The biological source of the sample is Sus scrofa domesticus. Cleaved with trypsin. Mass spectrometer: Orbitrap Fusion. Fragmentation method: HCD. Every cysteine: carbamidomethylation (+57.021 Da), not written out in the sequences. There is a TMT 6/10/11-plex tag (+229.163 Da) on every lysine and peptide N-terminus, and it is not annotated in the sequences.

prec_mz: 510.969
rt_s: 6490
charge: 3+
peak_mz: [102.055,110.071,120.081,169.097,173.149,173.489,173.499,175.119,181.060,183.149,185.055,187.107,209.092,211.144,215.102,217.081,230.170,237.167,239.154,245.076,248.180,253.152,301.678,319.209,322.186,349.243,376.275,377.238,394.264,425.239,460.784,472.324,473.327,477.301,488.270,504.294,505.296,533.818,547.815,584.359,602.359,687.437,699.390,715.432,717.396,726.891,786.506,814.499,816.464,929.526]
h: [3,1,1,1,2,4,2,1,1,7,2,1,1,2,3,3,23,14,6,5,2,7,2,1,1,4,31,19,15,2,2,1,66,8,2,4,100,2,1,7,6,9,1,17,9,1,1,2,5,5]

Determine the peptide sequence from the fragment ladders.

With a charge of 3+, the precursor at m/z 510.969 amounts to 1529.885 Da as a neutral molecule.

The y series is read from the C-terminus and starts from water plus a proton (19.018):
y1 376.275: +357.257 = K(+229.16)
y2 473.327: +97.052 = P
y4 717.396: +244.069 = a gap, perhaps D + E, or M(+15.99) + P
y5 816.464: +99.068 = V
Delta (MH+ - last y): 714.43 = an unresolved gap

Here is the b series, read from the N-terminus and starting from a proton (1.007):
b1 377.238: +376.231 = F with the terminal +229.16
b2 505.296: +128.058 = Q
b4 715.432: +210.136 = a gap, perhaps L/I + P
b5 814.499: +99.067 = V
b6 929.526: +115.027 = D
Final b -> MH+ less water: 583.36 = an unresolved gap

b 929.526 plus y 473.327 differs from the neutral mass plus two protons by 129.05 = E

Reading, N- to C-terminus: FQ[gap 210.136]VDEPK (unresolved stretches are given as masses).

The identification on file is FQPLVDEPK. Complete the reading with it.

- PL: calculated 210.137, observed 210.136
Whole peptide: calculated 1529.886 Da, measured 1529.885.

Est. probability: 99%
Labelled peaks:
y1: 376.28
y2: 473.33
y2(2+): 237.17
y4: 717.40
y5: 816.46
b1: 377.24
b2: 505.30
b4: 715.43
b5: 814.50
b6: 929.53
y3-H2O: 584.36
y4-H2O: 699.39
b2-NH3: 488.27
a1: 349.24
a2: 477.30
a4: 687.44
a5: 786.51
PL-CO internal: 183.15
VD-CO internal: 187.11
PL internal: 211.14
VD internal: 215.10
DE-CO internal: 217.08
DE internal: 245.08
PLVD internal: 425.24
Imm-E: 102.06
Imm-F: 120.08
tag ion: 230.17